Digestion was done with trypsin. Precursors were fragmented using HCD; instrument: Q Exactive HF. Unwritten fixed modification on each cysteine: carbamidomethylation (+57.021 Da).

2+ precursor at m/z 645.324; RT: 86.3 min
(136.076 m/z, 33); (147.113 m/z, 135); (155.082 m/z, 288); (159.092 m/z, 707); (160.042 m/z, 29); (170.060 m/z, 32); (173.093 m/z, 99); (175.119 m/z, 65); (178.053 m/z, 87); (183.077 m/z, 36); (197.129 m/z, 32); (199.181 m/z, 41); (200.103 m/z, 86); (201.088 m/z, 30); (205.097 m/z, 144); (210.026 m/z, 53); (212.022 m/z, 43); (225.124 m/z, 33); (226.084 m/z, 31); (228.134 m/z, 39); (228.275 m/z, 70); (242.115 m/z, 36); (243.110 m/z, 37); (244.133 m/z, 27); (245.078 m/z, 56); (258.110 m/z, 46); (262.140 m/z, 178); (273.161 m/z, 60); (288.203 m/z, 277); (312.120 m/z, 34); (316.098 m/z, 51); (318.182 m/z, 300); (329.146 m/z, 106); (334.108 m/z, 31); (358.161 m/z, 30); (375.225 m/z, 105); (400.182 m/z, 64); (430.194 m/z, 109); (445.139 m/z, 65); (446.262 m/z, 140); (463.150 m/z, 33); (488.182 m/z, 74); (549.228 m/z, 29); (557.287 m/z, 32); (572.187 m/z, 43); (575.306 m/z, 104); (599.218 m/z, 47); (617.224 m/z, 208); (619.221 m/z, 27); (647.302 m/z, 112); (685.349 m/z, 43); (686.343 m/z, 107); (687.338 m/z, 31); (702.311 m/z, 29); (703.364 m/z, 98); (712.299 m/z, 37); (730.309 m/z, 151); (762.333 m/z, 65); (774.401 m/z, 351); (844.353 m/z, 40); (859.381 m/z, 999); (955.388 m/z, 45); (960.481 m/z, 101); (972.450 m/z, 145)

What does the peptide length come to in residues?
Number of residues: 11.

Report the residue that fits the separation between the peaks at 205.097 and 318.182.
The distance between the peaks is 113.085, which fits the residue mass of leucine or isoleucine (L/I), 113.084.

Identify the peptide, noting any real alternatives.
FGIIPDEDDIR - confident, 99%

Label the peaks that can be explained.
175.12 -> y1 | 288.20 -> y2 | 647.30 -> y5 | 762.33 -> y6 | 859.38 -> y7 | 430.19 -> y7++ | 205.10 -> b2 | 318.18 -> b3 | 572.19 -> int(PDEDD)

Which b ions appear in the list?
b2 and b3.

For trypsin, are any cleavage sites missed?
No, none.

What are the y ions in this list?
y1, y2, y5, y6 and y7.

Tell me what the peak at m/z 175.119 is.
The annotation at m/z 175.119 is y1, which stands for the last residue (R), charge 1+.